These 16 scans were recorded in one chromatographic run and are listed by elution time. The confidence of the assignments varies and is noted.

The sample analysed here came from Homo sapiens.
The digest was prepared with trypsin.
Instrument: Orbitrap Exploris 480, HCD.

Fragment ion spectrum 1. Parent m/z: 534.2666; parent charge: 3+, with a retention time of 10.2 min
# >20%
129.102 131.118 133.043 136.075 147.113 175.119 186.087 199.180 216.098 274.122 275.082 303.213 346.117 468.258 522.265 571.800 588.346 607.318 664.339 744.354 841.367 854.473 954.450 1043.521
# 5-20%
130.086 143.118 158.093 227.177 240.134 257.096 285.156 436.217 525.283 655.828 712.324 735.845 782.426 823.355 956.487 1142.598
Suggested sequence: IC[Carbamidomethyl]NAVSSSH[Carbamidomethyl]GLDRK - 70%
Explained peaks: y1 = 147.113, y2 = 303.213, y5 = 588.346, y6 = 782.426, y8 = 956.487, y9 = 1043.521, y9 2+ = 522.265, y10 = 1142.598, y10 2+ = 571.800, y11 2+ = 607.318, y12 2+ = 664.339, y13 2+ = 744.354, b2 = 274.122, y1-H2O = 129.102, y1-NH3 = 130.086, y12-NH3 2+ = 655.828, y13-NH3 2+ = 735.845, internal-NA-CO = 158.093, internal-NA = 186.087, internal-C[Carbamidomethyl]N = 275.082, internal-NAV = 285.156, internal-C[Carbamidomethyl]NA = 346.117, Imm-C(cam) = 133.043

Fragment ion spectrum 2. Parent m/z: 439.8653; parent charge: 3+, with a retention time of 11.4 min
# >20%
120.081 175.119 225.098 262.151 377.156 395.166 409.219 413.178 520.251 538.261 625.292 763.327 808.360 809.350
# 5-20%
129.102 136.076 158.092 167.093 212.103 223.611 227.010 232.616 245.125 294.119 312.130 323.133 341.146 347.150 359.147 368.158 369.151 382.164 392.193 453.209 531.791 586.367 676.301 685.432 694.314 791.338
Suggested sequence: HSSTPNS[Dehydrated]SEFSR - 90%
Chemical formula: C54H80N18O21; Precursor mass error: -0.4 ppm
Explained peaks: y1 = 175.119, y2 = 262.151, y3 = 409.219, y4 = 538.261, y5 = 625.292, y6 = 694.314, y7 = 808.360, y8 2+ = 453.209, b2 = 225.098, b3 = 312.130, b4 = 413.178, b7 2+ = 347.150, y1-NH3 = 158.092, y2-NH3 = 245.125, y3-NH3 = 392.193, y4-H2O = 520.251, y6-H2O = 676.301, y7-NH3 = 791.338, b3-H2O = 294.119, b4-H2O = 395.166, internal-PN = 212.103, internal-PNS[Dehydrated]S = 368.158, Imm-F = 120.081

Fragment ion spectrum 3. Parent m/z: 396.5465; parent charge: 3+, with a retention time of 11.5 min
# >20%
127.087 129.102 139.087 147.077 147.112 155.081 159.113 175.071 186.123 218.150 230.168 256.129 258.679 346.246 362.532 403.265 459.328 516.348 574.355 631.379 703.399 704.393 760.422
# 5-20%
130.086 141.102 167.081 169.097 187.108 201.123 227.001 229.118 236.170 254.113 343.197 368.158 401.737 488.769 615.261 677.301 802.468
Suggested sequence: no reliable match

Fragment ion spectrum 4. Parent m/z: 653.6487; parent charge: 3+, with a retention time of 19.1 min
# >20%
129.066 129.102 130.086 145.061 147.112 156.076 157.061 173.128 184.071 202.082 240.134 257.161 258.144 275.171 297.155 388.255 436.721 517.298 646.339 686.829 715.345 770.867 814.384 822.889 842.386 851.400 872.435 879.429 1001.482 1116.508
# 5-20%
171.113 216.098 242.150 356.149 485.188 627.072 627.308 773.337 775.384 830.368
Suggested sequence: [Carbamidomethyl]-GSLGSQGAKDEPEEELQK - 75%
Explained peaks: y1 = 147.112, y2 = 275.171, y3 = 388.255, y4 = 517.298, y5 = 646.339, y6 = 775.384, y7 = 872.435, y7 2+ = 436.721, y8 = 1001.482, y9 = 1116.508, y12 2+ = 686.829, y15 2+ = 822.889, y16 2+ = 879.429, b2 = 202.082, y1-H2O = 129.102, y1-NH3 = 130.086, y2-H2O = 257.161, y2-NH3 = 258.144, b2-H2O = 184.071, b3-H2O = 297.155, internal-GA = 129.066, internal-GS = 145.061, internal-LG = 171.113, internal-SQ = 216.098, internal-LQ = 242.150, internal-EPEE = 485.188

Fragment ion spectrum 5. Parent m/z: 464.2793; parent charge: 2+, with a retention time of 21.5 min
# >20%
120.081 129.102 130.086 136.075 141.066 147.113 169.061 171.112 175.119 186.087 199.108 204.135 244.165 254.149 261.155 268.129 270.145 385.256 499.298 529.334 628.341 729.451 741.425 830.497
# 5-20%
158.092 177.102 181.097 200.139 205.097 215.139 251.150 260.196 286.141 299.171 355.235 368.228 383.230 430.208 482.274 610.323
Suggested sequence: PTSIPTAIK - 99%
Chemical formula: C42H74N10O13; Precursor mass error: +0.4 ppm; Specificity: one end was not made by the enzyme
Explained peaks: y1 = 147.113, y2 = 260.196, y5 = 529.334, y7 = 729.451, y8 = 830.497, b2 = 199.108, b3 = 286.141, y1-H2O = 129.102, y1-NH3 = 130.086, b2-H2O = 181.097, b3-H2O = 268.129, a2 = 171.112, internal-PTA = 270.145, internal-IPTA = 383.230

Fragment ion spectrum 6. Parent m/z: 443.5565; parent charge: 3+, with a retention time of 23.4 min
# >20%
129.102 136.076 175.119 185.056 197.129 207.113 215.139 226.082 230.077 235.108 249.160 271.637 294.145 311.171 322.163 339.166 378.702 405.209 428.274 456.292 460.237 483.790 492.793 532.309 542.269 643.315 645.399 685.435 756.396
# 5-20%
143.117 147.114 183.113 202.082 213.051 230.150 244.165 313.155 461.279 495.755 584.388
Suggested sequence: [Glu->pyro-Glu]-ENIAYLTHTER - 75%
Explained peaks: y1 = 175.119, y3 = 405.209, y4 = 542.269, y4 2+ = 271.637, y5 = 643.315, y5 2+ = 322.163, y6 = 756.396, y6 2+ = 378.702, y7 2+ = 460.237, y8 2+ = 495.755, b2 = 226.082, b3 = 339.166, y5-H2O 2+ = 313.155, a3 = 311.171, internal-LT-H2O = 197.129, internal-AY-CO = 207.113, internal-LT = 215.139, internal-AY = 235.108, internal-IAYL = 461.279, Imm-Y = 136.076

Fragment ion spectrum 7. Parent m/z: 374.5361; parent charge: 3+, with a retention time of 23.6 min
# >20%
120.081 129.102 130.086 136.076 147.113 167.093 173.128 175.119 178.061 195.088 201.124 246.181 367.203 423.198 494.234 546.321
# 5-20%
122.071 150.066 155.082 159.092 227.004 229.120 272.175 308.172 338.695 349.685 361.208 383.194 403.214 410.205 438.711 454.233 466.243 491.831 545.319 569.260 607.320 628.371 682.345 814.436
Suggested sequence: GHLDALT[Dehydrated]ADVK - 85%
Chemical formula: C49H80N14O16; Precursor mass error: -1.1 ppm
Explained peaks: y1 = 147.113, y2 = 246.181, y3 = 361.208, y6 = 628.371, y8 = 814.436, b2 = 195.088, b3 = 308.172, b4 = 423.198, b5 = 494.234, b6 = 607.320, b9 2+ = 438.711, y1-H2O = 129.102, y1-NH3 = 130.086, a2 = 167.093, a5 = 466.243, internal-DALT[Dehydrated] = 383.194

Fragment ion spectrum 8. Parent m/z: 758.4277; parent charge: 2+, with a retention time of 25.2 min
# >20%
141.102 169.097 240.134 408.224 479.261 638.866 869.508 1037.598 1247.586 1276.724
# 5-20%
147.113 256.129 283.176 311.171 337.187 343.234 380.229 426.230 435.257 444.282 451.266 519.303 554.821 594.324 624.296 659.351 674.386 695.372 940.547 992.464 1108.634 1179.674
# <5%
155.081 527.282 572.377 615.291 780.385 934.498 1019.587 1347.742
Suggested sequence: PAAPAAPAPAEKTPVK - 99%
Chemical formula: C69H114N18O20; Precursor mass error: -3.2 ppm; Specificity: one end was not made by the enzyme
Explained peaks: y1 = 147.113, y3 = 343.234, y4 = 444.282, y5 = 572.377, y8 = 869.508, y8 2+ = 435.257, y9 = 940.547, y10 = 1037.598, y10 2+ = 519.303, y11 = 1108.634, y11 2+ = 554.821, y12 = 1179.674, y13 = 1276.724, y13 2+ = 638.866, y14 2+ = 674.386, b2 = 169.097, b3 = 240.134, b4 = 337.187, b5 = 408.224, b6 = 479.261, y10-H2O = 1019.587, a2 = 141.102, a5 = 380.229, a6 = 451.266, internal-AAPA = 311.171, internal-PAEKT = 527.282, internal-PAPAEK = 594.324

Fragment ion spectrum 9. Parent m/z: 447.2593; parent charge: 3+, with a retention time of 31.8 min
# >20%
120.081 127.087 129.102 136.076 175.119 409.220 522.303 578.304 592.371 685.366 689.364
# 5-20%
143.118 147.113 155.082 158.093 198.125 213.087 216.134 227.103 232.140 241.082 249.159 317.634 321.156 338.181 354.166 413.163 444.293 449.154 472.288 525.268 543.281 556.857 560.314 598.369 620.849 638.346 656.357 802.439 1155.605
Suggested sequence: VLT[Dehydrated]ELLEQERK - 25% / VLTE[Dehydrated]LLEQERK - 15%
The peaks do not settle the modification site.
Explained peaks, assuming the first: y1 = 147.113, y4 = 560.314, y5 = 689.364, y6 = 802.439, y10 2+ = 620.849, y1-H2O = 129.102, y4-NH3 = 543.281

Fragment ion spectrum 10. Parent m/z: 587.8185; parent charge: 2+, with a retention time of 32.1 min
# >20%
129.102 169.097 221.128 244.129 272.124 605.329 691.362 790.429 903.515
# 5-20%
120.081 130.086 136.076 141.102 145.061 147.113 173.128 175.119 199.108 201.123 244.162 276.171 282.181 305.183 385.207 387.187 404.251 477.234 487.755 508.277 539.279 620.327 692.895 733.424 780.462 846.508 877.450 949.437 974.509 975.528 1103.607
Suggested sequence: [Carbamidomethyl]-DVLVATDVASK - 60% / D[Carbamidomethyl]VLVATDVASK - 10%
The peaks do not settle the modification site.
Explained peaks, assuming the first: y1 = 147.113, y3 = 305.183, y4 = 404.251, y6 = 620.327, y7 = 691.362, y8 = 790.429, y9 = 903.515, b2 = 272.124, b3 = 385.207, y1-H2O = 129.102, y1-NH3 = 130.086, a1 = 145.061, a2 = 244.129, internal-VATD = 387.187

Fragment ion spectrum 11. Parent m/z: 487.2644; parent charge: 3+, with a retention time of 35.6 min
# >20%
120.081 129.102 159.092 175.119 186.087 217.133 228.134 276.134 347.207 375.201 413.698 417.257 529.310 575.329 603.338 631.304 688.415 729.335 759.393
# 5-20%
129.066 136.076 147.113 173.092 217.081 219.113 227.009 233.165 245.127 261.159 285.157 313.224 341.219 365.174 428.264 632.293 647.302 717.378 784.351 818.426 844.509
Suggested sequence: LLT[Dehydrated]QGFTNWNKR - 35%
Explained peaks: y1 = 175.119, y3 = 417.257, y4 = 603.338, y5 = 717.378, y6 = 818.426, Imm-F = 120.081, Imm-W = 159.092

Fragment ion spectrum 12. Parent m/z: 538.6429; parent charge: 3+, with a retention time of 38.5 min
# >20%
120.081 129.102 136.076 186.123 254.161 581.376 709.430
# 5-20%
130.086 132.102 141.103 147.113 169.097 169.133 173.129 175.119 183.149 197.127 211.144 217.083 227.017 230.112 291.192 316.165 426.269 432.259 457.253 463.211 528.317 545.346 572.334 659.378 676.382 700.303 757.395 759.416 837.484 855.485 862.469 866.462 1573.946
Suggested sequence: [Carbamidomethyl]-FKVLMTQQPRPVL - 45% / FK[Carbamidomethyl]VLMTQQPRPVL - 25%
The peaks do not settle the modification site.
Explained peaks, assuming the first: y1 = 132.102, y5 = 581.376, y5 2+ = 291.192, y6 = 709.430, y7 = 837.484, b3 = 432.259, b4 = 545.346, b5 = 676.382, b2-NH3 = 316.165, b4-NH3 = 528.317, b6-H2O = 759.416, Imm-F = 120.081

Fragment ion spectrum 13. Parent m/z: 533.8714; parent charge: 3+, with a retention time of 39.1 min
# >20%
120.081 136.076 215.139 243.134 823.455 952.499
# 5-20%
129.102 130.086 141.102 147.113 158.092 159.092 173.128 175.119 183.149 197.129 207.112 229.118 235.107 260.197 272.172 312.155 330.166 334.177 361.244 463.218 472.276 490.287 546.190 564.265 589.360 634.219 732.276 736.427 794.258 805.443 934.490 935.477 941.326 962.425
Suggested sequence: NADNMLFC[Carbamidomethyl]DS[Dehydrated]C[Carbamidomethyl]DR - 15% / NADNMLFC[Carbamidomethyl]D[Dehydrated]SC[Carbamidomethyl]DR - 10% / NADNMLFC[Carbamidomethyl]DSC[Carbamidomethyl]D[Dehydrated]R - 10%
The peaks do not settle the modification site.
Explained peaks, assuming the first: y1 = 175.119, y5 = 634.219, y6 = 794.258, y7 = 941.326, b5 = 546.190, a2 = 158.092, Imm-F = 120.081

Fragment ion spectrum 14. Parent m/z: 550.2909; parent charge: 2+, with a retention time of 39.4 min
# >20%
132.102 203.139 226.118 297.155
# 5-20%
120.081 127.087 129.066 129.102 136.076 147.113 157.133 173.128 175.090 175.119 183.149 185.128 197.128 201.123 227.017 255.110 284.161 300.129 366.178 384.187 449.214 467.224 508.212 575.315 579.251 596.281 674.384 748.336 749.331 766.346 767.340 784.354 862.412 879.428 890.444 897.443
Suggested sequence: GAGNPQASTLAL - 99%
Chemical formula: C46H78N14O17; Precursor mass error: +0.3 ppm; Specificity: one end was not made by the enzyme
Explained peaks: y1 = 132.102, y2 = 203.139, b2 = 129.066, b4 = 300.129, b7 = 596.281, b9 = 784.354, b10 = 897.443, y2-H2O = 185.128, b6-NH3 = 508.212, b7-NH3 = 579.251, b9-H2O = 766.346, b10-H2O = 879.428, internal-PQ = 226.118, internal-PQA = 297.155, internal-PQAS = 384.187

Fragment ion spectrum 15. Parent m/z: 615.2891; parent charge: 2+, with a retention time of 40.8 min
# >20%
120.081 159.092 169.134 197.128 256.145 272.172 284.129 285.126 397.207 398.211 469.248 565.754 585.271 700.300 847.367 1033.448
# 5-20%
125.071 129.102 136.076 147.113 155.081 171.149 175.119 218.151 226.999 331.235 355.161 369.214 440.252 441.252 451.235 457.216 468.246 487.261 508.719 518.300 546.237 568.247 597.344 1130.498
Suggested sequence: VPWFDQQN[Ammonia-loss]GR - 35% / VPWFDQQ[Ammonia-loss]NGR - 25% / VPWFDQ[Ammonia-loss]QNGR - 10%
The peaks do not settle the modification site.
Explained peaks, assuming the first: y1 = 175.119, y4 = 457.216, y5 = 585.271, y6 = 700.300, y7 = 847.367, y8 = 1033.448, y9 = 1130.498, y9 2+ = 565.754, b2 = 197.128, y5-NH3 = 568.247, y8-NH3 2+ = 508.719, a2 = 169.134, internal-PWFD = 546.237, Imm-F = 120.081, Imm-W = 159.092

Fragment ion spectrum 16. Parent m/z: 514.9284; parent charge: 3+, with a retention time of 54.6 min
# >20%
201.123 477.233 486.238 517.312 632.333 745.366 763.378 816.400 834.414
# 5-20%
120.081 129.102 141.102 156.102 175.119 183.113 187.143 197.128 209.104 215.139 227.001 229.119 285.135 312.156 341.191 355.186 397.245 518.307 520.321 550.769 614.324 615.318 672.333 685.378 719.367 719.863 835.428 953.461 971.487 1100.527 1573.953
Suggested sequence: not identified